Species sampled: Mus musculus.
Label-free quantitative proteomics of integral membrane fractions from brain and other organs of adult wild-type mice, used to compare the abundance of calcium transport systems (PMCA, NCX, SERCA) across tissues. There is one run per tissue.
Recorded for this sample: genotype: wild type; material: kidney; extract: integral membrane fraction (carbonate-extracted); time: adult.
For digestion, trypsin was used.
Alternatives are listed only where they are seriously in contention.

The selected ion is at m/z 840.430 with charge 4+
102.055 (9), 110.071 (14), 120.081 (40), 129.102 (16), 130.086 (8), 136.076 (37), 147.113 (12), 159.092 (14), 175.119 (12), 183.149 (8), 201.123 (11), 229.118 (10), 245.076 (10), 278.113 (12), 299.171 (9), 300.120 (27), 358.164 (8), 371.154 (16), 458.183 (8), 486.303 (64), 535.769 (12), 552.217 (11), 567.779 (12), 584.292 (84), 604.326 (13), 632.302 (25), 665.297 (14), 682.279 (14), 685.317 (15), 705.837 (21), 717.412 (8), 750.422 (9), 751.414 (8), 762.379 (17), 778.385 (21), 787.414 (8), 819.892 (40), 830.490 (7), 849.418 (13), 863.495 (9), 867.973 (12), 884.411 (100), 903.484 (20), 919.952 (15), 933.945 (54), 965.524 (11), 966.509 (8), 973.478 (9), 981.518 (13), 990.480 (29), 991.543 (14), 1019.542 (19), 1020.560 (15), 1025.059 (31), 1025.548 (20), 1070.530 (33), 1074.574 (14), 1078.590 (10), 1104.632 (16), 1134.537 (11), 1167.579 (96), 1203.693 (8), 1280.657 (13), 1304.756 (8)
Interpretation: (+27.99)-DRHDLIAGIDEFLDEVIVLPPGEWDPTIR
Estimated confidence: about even
Lower-ranked matches: none
Measured neutral mass: 3357.691 Da
Peaks accounted for: y1 = 175.12 | y4 = 486.30 | y6 = 787.41 | y8 = 973.48 | y9 = 1070.53 | y9(2+) = 535.77 | y10 = 1167.58 | y10(2+) = 584.29 | y11 = 1280.66 | b4 = 552.22 | b5 = 665.30 | b6 = 778.39 | b7 = 849.42 | b9 = 1019.54 | b10(2+) = 567.78 | b11(2+) = 632.30 | b12(2+) = 705.84 | b13(2+) = 762.38 | b14(2+) = 819.89 | b15(2+) = 884.41 | b16(2+) = 933.95 | b17(2+) = 990.48 | y17-17(2+) = 966.51 | DL-28 internal = 201.12 | DL internal = 229.12 | DE internal = 245.08 | IDE internal = 358.16 | PPGEWD internal = 682.28 | imm E = 102.06 | imm H = 110.07 | imm F = 120.08 | imm W = 159.09